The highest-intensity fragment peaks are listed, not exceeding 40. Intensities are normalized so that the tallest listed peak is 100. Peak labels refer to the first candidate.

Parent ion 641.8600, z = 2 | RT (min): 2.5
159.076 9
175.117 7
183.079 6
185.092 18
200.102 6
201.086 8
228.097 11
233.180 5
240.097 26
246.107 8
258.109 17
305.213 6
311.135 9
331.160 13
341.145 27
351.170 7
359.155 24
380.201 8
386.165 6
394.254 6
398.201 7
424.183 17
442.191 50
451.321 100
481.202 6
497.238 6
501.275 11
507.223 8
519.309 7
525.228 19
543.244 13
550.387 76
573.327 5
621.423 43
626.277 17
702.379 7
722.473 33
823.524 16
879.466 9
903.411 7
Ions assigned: 451.321 [y1 +K(+304.21)]; 550.387 [y2 +V]; 621.423 [y3 +A]; 722.473 [y4 +T]; 823.524 [y5 +T]; 201.086 [b2 +(+42.01)-AS]; 258.109 [b3 +G]; 359.155 [b4 +T]; 183.079 [b2-H2O]; 240.097 [b3-H2O]; 341.145 [b4-H2O]; 442.191 [b5-H2O]; 543.244 [b6-H2O]; 331.160 [a4]; 159.076 [internal-GT]; 228.097 [internal-SGT-H2O]; 246.107 [internal-SGT]; 305.213 [whole tag]
Putative IDs:
1) (+42.01)-ASGTTTTAVK(+304.21) | 0.99
Mods: acetylation on the N-terminus and a TMTpro tag on K10 | Calculated monoisotopic mass: 1281.7101 Da | Error: -3.6 ppm | Explained intensity: 71% | Bond coverage: 8 of 9 | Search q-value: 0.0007 | Measured neutral mass: 1281.705 Da | Order not shown by the fragments: A1-S2

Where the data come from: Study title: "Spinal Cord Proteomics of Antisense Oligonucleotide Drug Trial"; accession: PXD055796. Source organism: Homo sapiens. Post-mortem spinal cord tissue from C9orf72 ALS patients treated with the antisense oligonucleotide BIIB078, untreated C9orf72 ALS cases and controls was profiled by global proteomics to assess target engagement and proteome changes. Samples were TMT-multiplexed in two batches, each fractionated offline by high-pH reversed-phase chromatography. The sample: run type: fraction series; material: spinal cord tissue; extract: high-pH reversed-phase peptide fraction; fraction: 54. Proteins were proteolysed with trypsin. The peptide ions were fragmented by HCD; the mass spectrometer was Orbitrap Astral.